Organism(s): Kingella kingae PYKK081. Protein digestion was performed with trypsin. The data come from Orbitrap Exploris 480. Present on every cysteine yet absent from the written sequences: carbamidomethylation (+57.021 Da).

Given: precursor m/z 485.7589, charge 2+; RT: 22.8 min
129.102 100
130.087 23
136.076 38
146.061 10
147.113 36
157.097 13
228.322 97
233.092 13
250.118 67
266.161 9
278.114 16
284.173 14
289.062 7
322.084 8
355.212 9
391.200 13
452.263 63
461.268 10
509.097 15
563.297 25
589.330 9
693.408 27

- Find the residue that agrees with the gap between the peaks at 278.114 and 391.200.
  Gap of 113.086 observed, consistent with residue mass 113.084 for leucine or isoleucine (L/I).

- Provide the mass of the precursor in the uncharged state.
  969.503 Da; that is (m/z − 1.00728) times 2.

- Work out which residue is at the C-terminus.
  Lysine, written K.

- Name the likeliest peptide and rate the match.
  1. NYLQPAHK (99%)

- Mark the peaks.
  y_1-H2O (129.102), y_1-NH3 (130.087), immonium Y (136.076), y_1 (147.113), a_2 (250.118), y_2-H2O (266.161), b_2 (278.114), y_2 (284.173), y_3 (355.212), b_3 (391.200), y_4 (452.263), y_5-NH3 (563.297), y_6 (693.408)

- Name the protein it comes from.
  Cytolysin RtxA (rtxA, A1YKW7), residues 938 to 945 (not unique: other genes encoding it, 1).

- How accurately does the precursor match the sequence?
  theoretical_mz=485.7589; error=0.0 ppm.

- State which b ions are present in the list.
  b2 and b3.

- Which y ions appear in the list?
  y1, y2, y3, y4 and y6.